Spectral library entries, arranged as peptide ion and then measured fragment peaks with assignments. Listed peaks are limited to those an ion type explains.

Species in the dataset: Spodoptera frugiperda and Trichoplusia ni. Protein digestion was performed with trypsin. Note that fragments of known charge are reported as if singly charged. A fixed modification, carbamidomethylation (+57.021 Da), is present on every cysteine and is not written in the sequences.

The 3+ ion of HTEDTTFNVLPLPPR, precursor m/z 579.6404
110.07=552 Imm-H;
120.08=999 Imm-F;
158.09=77 y1-NH3;
175.12=392 y1;
239.11=69 b2;
352.20=216 y3-NH3;
369.22=281 y3;
667.27=166 b6-H2O;
685.27=72 b6;
692.44=114 y6;
814.34=82 b7-H2O;
832.35=102 b7;
946.39=233 b8;
1045.45=97 b9
Match confidence: 90%